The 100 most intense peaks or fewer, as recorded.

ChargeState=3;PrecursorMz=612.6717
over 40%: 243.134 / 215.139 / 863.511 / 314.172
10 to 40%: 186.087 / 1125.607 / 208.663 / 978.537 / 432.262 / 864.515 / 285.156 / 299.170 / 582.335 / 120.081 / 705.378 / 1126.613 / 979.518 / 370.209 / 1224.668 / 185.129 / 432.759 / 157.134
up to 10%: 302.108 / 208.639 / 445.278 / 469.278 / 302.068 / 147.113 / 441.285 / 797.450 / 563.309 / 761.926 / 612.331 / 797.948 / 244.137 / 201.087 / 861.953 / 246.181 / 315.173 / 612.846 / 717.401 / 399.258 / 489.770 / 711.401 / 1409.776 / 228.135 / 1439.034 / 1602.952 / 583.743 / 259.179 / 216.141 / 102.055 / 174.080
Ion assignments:
y1 +K: 147.113
y2 +V: 246.181
y4 +QA: 445.278
y5 +H: 582.335
y8 +PAL: 863.511
y8 2+: 432.262
y9 +D: 978.537
y9 2+: 489.770
y10 +F: 1125.607
y10 2+: 563.309
y11 +V: 1224.668
y13 +GQ: 1409.776
y13 2+: 705.378
y14 2+ +L: 761.926
y15 2+ +A: 797.450
y16 2+ +E: 861.953
b2 +IE: 243.134
b3 +A: 314.172
b7: 711.401
a2: 215.139
internal-AL-CO: 157.134
internal-AL: 185.129
internal-GQ: 186.087
internal-EA: 201.087
internal-QV: 228.135
internal-GQV: 285.156
internal-LGQ: 299.170
internal-ALGQ: 370.209
Imm-E: 102.055
Imm-F: 120.081
a2 13C: 216.141
b2 13C: 244.137
b3 13C: 315.173
y15 2+ 13C: 797.948
y8 13C: 864.515
y10 13C: 1126.613
Rank 1: IEALGQVFDPALHQAVK, confident, 99%
Mods: none
Formula: C84H134N22O24
Cleavages seen: 12 of 16
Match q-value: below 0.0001
From protein: Protein GrpE (grpE, A0A3Q8CCC1)
Residues: 151-167
Taxon: Liquorilactobacillus hordei
Neutral mass: 1834.993 Da
Order not fixed by the main ion series: G5-Q6, P10-L12, Q14-A15

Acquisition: Experimental condition: organism: Liquorilactobacillus hordei; strain: TMW 1.1822; material: whole culture cells; treatment: none (single culture); time: 10 hour; medium: water kefir medium. Enzyme: trypsin. The instrument in this experiment was Q Exactive HF; ions were fragmented by HCD.